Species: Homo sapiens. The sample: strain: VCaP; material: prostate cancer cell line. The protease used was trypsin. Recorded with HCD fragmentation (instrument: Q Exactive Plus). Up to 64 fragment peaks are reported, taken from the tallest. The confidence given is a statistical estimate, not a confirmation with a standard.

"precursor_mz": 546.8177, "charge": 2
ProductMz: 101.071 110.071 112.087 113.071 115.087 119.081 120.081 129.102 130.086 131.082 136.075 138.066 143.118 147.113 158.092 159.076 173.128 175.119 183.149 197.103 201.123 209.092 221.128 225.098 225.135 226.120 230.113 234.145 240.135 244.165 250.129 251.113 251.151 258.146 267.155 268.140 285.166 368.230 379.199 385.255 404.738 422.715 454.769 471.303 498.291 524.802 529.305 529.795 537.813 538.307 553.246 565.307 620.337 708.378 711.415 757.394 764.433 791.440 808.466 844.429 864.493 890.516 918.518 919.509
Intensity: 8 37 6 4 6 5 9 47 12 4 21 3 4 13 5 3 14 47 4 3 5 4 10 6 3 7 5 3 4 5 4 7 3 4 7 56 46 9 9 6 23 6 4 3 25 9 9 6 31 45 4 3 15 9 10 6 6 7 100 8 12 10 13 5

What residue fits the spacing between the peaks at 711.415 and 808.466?
The residue mass of proline (P) is 97.053, which matches the gap of 97.051.

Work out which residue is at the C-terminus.
Arginine, symbol R.

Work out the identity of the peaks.
y1 (175.12) | y3 (385.26) | y6 (711.42) | y7 (808.47) | y7 2+ (404.74) | b2 (285.17) | b6 (708.38) | b8 (918.52) | y1-NH3 (158.09) | y3-NH3 (368.23) | y7-NH3 (791.44) | b2-H2O (267.16) | b2-NH3 (268.14) | a1 (101.07) | a8 (890.52) | parent-H2O 2+ (537.81) | parent-NH3 2+ (538.31) | internal PQ (226.12) | internal QT (230.11) | imm. R-NH3 (112.09)

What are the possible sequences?
QRPPQTPLR (prob. 98%)